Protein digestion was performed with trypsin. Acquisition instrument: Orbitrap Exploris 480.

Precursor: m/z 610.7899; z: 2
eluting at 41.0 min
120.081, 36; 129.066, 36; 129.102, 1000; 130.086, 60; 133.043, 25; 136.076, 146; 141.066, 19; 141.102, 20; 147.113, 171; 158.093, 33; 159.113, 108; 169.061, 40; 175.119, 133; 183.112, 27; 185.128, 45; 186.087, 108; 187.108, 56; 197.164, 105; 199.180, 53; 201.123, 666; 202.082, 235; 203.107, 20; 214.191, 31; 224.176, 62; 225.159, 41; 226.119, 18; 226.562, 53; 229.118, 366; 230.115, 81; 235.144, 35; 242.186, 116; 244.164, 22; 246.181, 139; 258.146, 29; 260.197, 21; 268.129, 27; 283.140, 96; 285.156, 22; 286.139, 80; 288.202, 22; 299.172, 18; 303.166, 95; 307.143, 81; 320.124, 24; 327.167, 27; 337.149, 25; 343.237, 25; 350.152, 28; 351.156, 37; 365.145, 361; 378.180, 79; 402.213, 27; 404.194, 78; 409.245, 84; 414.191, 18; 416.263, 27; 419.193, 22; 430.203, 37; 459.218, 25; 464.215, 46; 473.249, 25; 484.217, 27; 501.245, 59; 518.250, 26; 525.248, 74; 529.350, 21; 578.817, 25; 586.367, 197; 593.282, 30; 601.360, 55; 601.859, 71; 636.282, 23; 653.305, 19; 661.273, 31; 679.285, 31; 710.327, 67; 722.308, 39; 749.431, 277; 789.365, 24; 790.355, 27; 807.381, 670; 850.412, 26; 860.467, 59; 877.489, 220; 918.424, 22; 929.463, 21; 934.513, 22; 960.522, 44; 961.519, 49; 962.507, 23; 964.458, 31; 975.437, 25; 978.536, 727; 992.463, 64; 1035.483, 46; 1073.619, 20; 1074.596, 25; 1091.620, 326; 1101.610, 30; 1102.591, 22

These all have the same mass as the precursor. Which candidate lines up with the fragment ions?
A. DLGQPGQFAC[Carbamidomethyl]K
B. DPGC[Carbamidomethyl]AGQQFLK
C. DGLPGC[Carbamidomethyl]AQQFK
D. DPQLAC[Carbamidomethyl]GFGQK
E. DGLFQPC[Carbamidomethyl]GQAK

Option A: DLGQPGQFAC[Carbamidomethyl]K. Ion types: b and y; matched: 11 for A, 2 for B, 2 for C, 1 for D and 2 for E.

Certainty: 99%
Marked peaks: 129.102 = y1-H2O | 807.381 = y7 | 201.123 = a2 | 229.118 = b2 | 147.113 = y1 | 283.140 = int(GQP) | 307.143 = y2 | 286.139 = b3 | 378.180 = y3 | 404.194 = y7++ | 525.248 = y4 | 710.327 = y6 | 992.463 = y9 | 130.086 = y1-NH3 | 501.245 = int(PGQFA) | 120.081 = Imm-F | 661.273 = int(PGQFAC[Carbamidomethyl]) | 258.146 = a3 | 790.355 = y7-NH3 | 268.129 = b3-H2O | 975.437 = y9-NH3 | 133.043 = Imm-C(cam) | 636.282 = y5-NH3 | 653.305 = y5 | 299.172 = int(LGQ)